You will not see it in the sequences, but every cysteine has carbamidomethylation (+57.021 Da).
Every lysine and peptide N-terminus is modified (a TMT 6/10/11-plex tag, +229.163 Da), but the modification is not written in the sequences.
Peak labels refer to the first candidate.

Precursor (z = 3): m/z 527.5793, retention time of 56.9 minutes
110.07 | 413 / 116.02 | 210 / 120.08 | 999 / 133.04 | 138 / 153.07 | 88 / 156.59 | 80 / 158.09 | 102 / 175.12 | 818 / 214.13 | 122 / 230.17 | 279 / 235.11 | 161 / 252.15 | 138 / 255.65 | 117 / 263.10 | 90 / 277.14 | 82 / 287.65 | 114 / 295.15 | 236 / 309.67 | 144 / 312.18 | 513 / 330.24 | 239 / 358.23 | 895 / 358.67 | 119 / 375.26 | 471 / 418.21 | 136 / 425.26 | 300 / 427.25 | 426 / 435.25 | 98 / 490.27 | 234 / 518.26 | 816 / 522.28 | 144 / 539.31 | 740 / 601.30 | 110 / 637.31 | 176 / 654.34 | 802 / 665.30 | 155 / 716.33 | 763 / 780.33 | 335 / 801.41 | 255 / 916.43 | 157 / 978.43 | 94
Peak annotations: 175.12 [y(1) +R], 312.18 [y(2) +H], 156.59 [y(2)^2], 425.26 [y(3) +L], 539.31 [y(4) +N], 654.34 [y(5) +D], 801.41 [y(6) +F], 916.43 [y(7) +D], 358.23 [b(1) +Q], 518.26 [b(2) +C], 665.30 [b(3) +M(+15.99)], 780.33 [b(4) +D], 158.09 [y(1)-NH3], 295.15 [y(2)-NH3], 522.28 [y(4)-NH3], 601.30 [b(3)-CH4SO], 716.33 [b(4)-CH4SO], 978.43 [b(6)-CH4SO], 330.24 [a(1)], 490.27 [a(2)], 637.31 [a(3)], 235.11 [DF-CO internal], 263.10 [DF internal], 110.07 [H immonium], 120.08 [F immonium], 133.04 [C(cam) immonium], 230.17 [intact tag]
Best hit: QCM(+15.99)DFDNLHR (confidence 99%)
Mods: oxidation on M3; Elemental formula: C62[13C]4H102N19[15N]O21S2; Theoretical neutral mass: 1579.7074 Da; Error: +5.5 ppm; Explained intensity: 82%; Bond coverage: 9 of 9; Protein: Metal-sensitive transcriptional repressor (Dhaf_0101, B8FY65); Position in protein: 3-12; Organism: Desulfitobacterium hafniense; Precursor neutral mass: 1579.716 Da; Order taken from the database: none

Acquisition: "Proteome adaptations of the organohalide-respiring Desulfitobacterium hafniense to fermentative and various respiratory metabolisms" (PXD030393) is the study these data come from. In terms of species, the sample is from Desulfitobacterium hafniense DCB-2. Recorded for this sample: strain: DCB-2; material: cells; extract: OFF-Gel peptide fraction; fraction: 05. The protein sample was treated with trypsin for digestion. Acquisition details: instrument Orbitrap Fusion Lumos, fragmentation HCD.